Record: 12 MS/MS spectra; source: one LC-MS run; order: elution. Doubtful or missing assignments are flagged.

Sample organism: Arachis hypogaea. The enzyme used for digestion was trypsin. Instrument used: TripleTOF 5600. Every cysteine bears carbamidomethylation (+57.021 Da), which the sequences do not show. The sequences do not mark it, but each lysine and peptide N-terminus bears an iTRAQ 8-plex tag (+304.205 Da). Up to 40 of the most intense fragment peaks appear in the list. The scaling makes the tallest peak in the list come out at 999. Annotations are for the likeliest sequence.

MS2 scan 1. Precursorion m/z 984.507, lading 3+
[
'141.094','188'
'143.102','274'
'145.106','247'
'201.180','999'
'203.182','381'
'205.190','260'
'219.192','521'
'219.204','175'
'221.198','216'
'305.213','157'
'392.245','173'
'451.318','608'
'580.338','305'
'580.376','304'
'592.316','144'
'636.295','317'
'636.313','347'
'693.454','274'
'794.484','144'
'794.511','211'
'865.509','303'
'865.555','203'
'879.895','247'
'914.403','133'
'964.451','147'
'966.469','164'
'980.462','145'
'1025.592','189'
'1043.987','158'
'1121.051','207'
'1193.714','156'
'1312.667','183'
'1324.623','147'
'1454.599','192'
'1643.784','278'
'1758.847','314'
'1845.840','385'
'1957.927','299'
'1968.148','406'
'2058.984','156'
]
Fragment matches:
cleaved tag	305.213
b1	392.245
y1	451.318
b5^2+	592.316
b3	636.313
y3	693.454
y4	794.484
b10^2+	879.895
b11-H2O^2+	914.403
b13^2+	1043.987
b15-H2O^2+	1121.051
y8	1193.714
b6	1312.667
b9	1643.784
b10	1758.847
b11	1845.840
Candidates:
1) SEDKDESEDDSLQATIEK	high, 99%
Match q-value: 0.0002
Neutral mass: 2950.499 Da

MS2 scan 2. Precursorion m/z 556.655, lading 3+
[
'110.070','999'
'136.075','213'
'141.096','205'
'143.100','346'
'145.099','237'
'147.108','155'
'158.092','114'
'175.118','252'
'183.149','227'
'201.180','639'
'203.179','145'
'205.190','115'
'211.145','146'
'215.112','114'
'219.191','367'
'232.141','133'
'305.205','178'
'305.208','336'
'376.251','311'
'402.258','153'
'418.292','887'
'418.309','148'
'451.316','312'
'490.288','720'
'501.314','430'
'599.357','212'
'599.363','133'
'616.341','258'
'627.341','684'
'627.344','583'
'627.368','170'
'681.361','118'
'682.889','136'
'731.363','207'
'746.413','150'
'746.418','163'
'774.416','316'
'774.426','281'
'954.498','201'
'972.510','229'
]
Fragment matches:
imm H	110.070
b1	418.292
y1	451.316
y3	681.361
Candidates:
1) LHLATFDDK	low, 50%
2) PVQSSVRTYLGR as its M+1 isotope	very low, 15%
Different peptides fit this precursor.
Neutral mass: 1666.943 Da
Likely co-fragmented peptide: ANHFPTPLEVSNKDDVAVGR (5+), giving y1 175.118, y2 232.141, y5 501.314, y6 616.341, y7 731.363, b4 774.416

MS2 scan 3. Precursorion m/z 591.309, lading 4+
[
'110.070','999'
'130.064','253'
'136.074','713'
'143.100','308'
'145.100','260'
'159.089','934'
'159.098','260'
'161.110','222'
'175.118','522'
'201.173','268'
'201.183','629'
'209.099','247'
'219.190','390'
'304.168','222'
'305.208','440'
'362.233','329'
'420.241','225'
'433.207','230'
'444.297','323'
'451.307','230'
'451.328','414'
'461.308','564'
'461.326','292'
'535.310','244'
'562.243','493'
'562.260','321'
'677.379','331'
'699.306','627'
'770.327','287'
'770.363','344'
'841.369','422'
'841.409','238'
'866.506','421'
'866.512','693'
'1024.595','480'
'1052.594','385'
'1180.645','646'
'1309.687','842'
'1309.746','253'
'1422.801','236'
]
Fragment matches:
imm H	110.070
imm W	159.089
y1	175.118
y2	304.168
y3	433.207
b1	461.308
y4	562.243
y5	699.306
y7	841.369
b5	866.512
a6	1024.595
b6	1052.594
b7	1180.645
b8	1309.687
b9	1422.801
Candidates:
1) RPPPNWQEIVAAHEEER	high, 99%
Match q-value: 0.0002
Neutral mass: 2361.207 Da

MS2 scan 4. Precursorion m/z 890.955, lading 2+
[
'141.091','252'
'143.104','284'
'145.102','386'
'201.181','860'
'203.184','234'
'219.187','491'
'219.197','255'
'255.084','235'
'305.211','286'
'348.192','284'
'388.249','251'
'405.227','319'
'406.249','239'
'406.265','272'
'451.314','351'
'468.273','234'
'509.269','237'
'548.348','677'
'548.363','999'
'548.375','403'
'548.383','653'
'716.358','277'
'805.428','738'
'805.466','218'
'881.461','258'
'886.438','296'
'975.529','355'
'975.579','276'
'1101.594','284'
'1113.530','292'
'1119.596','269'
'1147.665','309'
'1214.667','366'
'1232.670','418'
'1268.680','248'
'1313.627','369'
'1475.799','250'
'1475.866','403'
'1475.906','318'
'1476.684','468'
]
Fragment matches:
cleaved tag	305.211
y3	405.227
b1	468.273
y9	1113.530
y11	1313.627
Candidates:
1) YTVEHMPVDVMR	fairly high, 90%
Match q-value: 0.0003
Neutral mass: 1779.895 Da

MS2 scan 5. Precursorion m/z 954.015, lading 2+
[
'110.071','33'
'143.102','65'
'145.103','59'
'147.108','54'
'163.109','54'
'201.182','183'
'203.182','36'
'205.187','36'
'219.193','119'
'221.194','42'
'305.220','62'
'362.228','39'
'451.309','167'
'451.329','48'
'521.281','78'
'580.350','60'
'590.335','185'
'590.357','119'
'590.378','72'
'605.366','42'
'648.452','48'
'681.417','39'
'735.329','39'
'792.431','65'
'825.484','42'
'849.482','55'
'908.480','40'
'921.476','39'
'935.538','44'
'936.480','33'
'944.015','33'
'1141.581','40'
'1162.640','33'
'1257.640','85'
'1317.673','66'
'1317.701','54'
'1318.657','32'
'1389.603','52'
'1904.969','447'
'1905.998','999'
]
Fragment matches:
b1	362.228
y1	451.309
y2	580.350
b3	590.335
b6	921.476
b8	1141.581
y8	1317.673
Candidates:
1) GLDPYAYGWEK	fairly high, 90%
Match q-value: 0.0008
Neutral mass: 1906.015 Da

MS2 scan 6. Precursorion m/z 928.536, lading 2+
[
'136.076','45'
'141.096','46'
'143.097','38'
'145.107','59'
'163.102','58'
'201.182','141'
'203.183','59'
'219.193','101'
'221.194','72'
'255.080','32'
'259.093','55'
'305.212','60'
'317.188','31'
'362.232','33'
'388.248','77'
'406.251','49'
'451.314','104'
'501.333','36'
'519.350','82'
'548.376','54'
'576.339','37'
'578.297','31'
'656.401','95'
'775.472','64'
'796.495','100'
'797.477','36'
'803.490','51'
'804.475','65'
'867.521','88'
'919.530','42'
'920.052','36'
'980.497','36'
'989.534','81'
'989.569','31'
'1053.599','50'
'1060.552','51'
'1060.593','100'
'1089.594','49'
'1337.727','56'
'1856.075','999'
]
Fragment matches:
cleaved tag	305.212
y1	451.314
b2-H2O	501.333
b2	519.350
b3	656.401
y4	796.495
y5	867.521
precursor-H2O^2+	919.530
b5	989.534
y6	1053.599
b6	1060.593
y8	1337.727
Candidates:
1) TIHFWAPTFK	high, 99%
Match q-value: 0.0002
Neutral mass: 1855.057 Da

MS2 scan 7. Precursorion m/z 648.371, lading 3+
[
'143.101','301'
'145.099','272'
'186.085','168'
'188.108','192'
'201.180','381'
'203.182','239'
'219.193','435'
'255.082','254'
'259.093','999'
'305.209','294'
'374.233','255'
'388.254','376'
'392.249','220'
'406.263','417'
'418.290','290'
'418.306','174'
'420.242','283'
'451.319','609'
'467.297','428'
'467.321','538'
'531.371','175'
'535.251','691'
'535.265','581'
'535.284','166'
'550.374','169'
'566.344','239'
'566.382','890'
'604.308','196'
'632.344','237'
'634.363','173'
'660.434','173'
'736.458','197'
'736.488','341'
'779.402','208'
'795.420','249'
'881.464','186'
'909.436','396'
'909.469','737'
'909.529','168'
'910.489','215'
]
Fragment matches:
b1	418.290
y1	451.319
b3	634.363
Candidates:
1) LSESEATSNRLK	fairly high, 90%
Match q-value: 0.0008
Neutral mass: 1942.091 Da

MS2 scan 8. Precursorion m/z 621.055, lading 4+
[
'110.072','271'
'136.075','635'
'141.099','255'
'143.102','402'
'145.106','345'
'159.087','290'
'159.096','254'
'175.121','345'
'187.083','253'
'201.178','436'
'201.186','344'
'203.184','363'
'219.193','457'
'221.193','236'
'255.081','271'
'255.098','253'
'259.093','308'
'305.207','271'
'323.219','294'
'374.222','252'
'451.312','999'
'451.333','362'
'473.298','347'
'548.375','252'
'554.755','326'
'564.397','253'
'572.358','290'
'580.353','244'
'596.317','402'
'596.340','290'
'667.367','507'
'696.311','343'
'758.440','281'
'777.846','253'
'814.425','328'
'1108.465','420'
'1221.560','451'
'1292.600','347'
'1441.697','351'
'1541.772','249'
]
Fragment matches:
imm Y	136.075
y1	175.121
b3	596.340
b4	667.367
y12^2+	696.311
y13^2+	777.846
b5	814.425
Candidates:
1) SGFAFIYMEDDRDAEAAIR	fairly high, 90%
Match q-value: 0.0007
Neutral mass: 2480.191 Da

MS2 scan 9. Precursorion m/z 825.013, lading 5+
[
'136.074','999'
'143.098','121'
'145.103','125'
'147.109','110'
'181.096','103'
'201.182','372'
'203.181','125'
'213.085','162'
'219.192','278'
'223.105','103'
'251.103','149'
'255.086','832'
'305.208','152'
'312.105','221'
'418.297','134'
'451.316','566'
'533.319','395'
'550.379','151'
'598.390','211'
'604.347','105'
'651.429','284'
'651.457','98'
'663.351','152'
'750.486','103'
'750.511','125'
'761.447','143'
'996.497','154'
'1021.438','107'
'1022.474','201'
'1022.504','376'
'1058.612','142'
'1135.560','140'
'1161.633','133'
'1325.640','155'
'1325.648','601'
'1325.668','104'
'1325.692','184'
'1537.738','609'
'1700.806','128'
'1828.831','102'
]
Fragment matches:
imm Y	136.074
y1	451.316
y2	550.379
y3	651.429
y4	750.511
b6	996.497
b9	1325.668
b11	1537.738
b12	1700.806
b13	1828.831
Candidates:
1) SFGREDITDPDYQNASYVFYDENLNLVTVK	fairly high, 90%
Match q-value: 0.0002
Neutral mass: 4120.029 Da

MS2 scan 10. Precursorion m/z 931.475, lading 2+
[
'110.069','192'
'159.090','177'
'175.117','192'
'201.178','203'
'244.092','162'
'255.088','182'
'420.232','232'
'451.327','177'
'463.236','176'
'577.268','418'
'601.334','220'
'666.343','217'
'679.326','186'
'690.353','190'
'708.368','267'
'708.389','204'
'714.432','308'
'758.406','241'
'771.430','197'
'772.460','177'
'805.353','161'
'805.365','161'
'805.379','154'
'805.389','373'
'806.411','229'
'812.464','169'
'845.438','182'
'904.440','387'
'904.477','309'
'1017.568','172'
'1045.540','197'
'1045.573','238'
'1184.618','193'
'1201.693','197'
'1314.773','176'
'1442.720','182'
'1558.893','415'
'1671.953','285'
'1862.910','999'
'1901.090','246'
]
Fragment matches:
y1	175.117
b1	420.232
b4	679.326
y14	1442.720
Candidates:
1) DGSDFSAAIMGALFR	low, 60%
Neutral mass: 1860.935 Da

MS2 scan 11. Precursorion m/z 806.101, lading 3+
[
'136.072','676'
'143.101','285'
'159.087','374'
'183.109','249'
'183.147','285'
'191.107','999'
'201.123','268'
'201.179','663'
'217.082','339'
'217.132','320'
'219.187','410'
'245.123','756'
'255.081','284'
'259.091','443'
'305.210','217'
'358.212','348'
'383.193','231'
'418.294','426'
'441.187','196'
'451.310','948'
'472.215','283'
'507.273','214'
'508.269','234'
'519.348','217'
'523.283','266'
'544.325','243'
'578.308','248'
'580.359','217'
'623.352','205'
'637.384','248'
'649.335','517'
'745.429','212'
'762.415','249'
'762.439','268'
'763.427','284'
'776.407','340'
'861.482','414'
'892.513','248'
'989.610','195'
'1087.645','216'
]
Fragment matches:
cleaved tag	305.210
y1	451.310
b2	507.273
b3	578.308
y2	637.384
b4	649.335
b5	762.439
b6	861.482
Candidates:
1) SDAAIVQDSELQAFWK	low, 45%
2) SDAALVQDSELQAFWK	low, 45%
The sequence fits with Ile and with Leu.
Neutral mass: 2415.281 Da

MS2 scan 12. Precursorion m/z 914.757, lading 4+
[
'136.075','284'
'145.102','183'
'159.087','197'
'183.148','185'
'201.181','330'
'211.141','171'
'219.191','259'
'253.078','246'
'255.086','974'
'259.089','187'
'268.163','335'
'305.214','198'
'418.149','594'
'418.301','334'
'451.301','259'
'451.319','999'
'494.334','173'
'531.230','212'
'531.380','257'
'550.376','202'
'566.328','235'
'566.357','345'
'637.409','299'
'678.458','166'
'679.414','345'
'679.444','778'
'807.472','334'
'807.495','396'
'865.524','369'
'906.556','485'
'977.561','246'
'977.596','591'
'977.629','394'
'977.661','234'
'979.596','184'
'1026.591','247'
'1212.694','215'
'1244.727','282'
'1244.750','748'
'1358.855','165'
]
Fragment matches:
imm Y	136.075
VAP internal	268.163
cleaved tag	305.214
b1	418.301
y1	451.319
PLGLL internal	494.334
b2	531.380
b3	678.458
b4	807.495
y5	865.524
b5	906.556
b6	977.596
b9	1244.750
Candidates:
1) LLFEVAPLGLLIENAGGYSTDGQQSVLDK	fairly high, 90%
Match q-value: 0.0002
Neutral mass: 3654.999 Da